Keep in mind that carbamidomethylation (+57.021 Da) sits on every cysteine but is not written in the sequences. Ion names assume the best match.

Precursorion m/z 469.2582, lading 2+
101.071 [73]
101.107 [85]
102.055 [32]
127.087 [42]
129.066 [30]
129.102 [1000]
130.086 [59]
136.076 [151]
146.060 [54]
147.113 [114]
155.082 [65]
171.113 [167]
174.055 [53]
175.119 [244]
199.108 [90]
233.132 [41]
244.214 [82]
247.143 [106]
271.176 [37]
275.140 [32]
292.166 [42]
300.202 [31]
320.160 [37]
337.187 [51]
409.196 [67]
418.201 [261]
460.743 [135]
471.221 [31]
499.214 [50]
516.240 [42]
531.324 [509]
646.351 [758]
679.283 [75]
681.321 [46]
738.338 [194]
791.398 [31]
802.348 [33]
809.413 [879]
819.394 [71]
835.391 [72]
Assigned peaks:
101.11 a1
136.08 imm Y
175.12 y1
271.18 y2-NH3
275.14 b2-NH3
292.17 b2
460.74 prec-NH3++
531.32 y5
646.35 y6
791.40 y7-H2O
809.41 y7
Interpretation: KYDGSVIR (99%)
Molecular formula: C41H68N12O13
Mass error: -1.1 ppm
Bond coverage: 4 of 7
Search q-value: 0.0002
Protein: Coatomer alpha subunit, putative (EHI_088090, A0A8U0WPY0)
Residues: 417-424

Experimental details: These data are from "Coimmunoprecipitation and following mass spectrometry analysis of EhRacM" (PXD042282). Sample organism: Entamoeba histolytica HM-1:IMSS. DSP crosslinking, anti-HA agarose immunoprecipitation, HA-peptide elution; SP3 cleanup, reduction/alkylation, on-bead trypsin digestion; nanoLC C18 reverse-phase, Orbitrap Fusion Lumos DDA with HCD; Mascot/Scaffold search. The protease here was trypsin. Spectra from Orbitrap Fusion Lumos.